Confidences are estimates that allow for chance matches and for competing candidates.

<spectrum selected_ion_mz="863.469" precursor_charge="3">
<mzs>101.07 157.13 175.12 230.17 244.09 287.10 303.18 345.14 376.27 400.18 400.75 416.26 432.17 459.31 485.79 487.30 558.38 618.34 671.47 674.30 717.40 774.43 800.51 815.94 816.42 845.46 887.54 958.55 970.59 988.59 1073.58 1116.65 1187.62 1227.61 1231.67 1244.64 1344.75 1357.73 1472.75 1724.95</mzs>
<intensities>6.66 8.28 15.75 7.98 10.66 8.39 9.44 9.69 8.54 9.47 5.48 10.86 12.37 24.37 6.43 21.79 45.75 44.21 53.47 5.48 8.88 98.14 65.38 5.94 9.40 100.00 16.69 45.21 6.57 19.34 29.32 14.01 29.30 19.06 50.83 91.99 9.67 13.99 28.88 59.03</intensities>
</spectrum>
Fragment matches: y1 175.12 | y2 303.18 | y3 416.26 | y4 487.30 | y5 618.34 | y7 774.43 | y8 845.46 | y9 958.55 | y10 1073.58 | y11 1187.62 | y12 1244.64 | y13 1357.73 | y14 1472.75 | b2 459.31 | b3 558.38 | b4 671.47 | b5 800.51 | b5^2 400.75 | b6 887.54 | b7 988.59 | b8 1116.65 | b9 1231.67 | b10 1344.75 | b13^2 815.94 | y12-NH3 1227.61 | b7-H2O 970.59 | b7-H2O^2 485.79 | int. QD 244.09 | int. GND 287.10 | int. TQD 345.14 | int. DLGN 400.18 | int. STQD 432.17 | imm(Q) 101.07 | cleaved tag 230.17
Leading candidate: TK[+229.1629]VIESTQDLGNDLAGVMALQR (0.95)
Elemental formula: C107[13C]4H191N30[15N]O37S | Theoretical neutral mass: 2587.3842 Da | Source protein: Spectrin beta chain, non-erythrocytic 1 (Sptbn1, Q62261) | Protein positions: 975-996 | Stretches of unproven order: T1-K2, G16-V17

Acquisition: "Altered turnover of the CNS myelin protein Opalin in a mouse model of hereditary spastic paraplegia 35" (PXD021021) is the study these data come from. Taxonomy: Mus musculus. Digestion was done with trypsin. The measurements were made on LTQ Orbitrap Velos. Where isotope peaks gave a fragment's charge, it was converted to its singly charged m/z.